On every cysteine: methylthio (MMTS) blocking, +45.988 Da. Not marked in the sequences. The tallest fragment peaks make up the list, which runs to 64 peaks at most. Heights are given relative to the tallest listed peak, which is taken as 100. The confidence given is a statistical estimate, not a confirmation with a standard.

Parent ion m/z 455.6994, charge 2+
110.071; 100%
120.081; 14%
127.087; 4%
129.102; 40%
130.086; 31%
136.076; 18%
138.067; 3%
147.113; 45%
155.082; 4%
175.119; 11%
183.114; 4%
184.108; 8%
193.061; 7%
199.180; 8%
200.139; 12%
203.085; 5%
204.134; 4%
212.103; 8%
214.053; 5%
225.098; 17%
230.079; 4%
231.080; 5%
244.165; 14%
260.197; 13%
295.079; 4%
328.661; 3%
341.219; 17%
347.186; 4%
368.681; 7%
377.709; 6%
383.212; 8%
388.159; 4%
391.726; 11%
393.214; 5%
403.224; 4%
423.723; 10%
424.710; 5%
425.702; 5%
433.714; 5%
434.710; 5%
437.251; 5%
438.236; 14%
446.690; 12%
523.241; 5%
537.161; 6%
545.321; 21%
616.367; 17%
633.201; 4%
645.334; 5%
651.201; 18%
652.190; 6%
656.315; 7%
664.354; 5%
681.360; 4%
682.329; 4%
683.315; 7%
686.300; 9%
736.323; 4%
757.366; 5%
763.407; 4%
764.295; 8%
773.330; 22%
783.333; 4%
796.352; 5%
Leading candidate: HSYCNLK - 99%
Modified residues: only the fixed ones
Molecular formula: C38H59N11O11S2
Error: +0.6 ppm
Matched intensity: 49%
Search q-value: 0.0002
Protein's organism: Rattus norvegicus
Annotation:
ion	m/z
immonium H	110.07
y1-H2O	129.10
y1-NH3	130.09
immonium Y	136.08
y1	147.11
b2	225.10
y2	260.20
b3	388.16
parent-H2O(2+)	446.69
y4	523.24
b4	537.16
b5	651.20
y5	686.30
y6	773.33

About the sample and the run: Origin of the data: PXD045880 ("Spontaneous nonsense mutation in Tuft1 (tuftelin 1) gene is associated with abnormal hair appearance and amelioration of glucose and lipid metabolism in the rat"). The biological material was derived from Rattus norvegicus. Enzymatic digestion was performed using trypsin. For these measurements the instrument was Orbitrap Exploris 480 and fragmentation was done by HCD.